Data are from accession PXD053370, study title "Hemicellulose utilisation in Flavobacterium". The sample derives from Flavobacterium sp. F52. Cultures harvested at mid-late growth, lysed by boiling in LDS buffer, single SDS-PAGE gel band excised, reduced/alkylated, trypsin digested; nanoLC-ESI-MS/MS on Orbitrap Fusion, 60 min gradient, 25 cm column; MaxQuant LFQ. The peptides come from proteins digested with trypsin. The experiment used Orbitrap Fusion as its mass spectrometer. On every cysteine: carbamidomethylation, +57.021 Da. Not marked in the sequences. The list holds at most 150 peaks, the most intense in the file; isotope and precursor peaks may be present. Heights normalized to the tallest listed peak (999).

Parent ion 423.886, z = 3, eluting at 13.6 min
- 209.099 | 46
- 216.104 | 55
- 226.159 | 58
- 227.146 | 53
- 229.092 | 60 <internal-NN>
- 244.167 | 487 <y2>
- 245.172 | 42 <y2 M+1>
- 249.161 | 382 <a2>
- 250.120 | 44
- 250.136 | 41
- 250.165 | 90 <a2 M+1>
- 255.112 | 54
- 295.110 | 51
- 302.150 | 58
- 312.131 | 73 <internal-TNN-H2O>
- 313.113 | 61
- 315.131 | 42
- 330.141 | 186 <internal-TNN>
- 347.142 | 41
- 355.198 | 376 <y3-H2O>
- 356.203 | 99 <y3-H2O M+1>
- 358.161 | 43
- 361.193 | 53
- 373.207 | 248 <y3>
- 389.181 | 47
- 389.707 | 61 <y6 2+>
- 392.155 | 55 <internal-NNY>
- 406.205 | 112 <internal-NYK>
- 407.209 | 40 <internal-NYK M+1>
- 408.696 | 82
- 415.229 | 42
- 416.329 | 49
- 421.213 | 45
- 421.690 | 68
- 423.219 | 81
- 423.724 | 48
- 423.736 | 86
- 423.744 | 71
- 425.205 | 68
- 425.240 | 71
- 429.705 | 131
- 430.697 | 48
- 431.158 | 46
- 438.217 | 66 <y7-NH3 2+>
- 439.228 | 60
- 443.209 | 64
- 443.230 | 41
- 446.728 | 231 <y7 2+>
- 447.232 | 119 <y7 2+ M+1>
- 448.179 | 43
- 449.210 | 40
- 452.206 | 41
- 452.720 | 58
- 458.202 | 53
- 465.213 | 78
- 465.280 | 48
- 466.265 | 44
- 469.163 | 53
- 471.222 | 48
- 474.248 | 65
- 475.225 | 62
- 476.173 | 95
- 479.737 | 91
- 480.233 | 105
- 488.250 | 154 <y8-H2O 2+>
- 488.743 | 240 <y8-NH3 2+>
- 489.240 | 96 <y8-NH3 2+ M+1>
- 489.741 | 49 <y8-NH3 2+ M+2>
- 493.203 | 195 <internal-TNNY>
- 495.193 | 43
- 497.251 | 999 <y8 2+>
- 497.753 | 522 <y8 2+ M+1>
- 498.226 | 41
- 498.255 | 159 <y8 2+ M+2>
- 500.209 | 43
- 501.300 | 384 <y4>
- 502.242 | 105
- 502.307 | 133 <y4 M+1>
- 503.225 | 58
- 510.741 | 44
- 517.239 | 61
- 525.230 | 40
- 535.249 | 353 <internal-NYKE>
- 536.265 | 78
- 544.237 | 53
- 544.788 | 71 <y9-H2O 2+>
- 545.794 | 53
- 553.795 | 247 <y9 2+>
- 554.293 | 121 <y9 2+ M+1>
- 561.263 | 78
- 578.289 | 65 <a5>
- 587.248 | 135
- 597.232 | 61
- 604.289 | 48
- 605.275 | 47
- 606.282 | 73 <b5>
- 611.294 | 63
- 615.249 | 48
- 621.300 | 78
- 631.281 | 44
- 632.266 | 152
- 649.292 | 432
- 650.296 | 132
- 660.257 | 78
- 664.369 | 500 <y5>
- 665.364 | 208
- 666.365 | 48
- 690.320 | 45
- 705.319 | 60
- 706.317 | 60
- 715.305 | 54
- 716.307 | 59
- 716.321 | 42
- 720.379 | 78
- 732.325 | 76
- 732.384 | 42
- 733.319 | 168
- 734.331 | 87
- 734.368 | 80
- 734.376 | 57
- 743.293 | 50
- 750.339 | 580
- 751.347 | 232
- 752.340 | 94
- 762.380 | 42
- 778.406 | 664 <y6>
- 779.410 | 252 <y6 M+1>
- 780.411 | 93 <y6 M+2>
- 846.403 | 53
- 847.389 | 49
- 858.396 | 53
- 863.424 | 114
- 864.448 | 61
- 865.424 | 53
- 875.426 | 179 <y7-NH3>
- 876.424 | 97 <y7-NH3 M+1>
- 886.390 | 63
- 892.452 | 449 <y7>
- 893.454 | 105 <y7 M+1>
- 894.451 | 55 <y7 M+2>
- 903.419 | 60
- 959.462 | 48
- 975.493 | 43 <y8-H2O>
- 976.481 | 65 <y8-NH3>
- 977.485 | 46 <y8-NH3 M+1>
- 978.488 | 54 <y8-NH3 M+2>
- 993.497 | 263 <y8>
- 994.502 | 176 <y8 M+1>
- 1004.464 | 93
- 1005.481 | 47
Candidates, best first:
1. YITNNYKEPK | 0.99
Modifications: none
Monoisotopic mass: 1268.6401 Da
Intensity explained: 56%
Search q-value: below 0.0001
Measured neutral mass: 1268.636 Da
Order taken from the database: P9-K10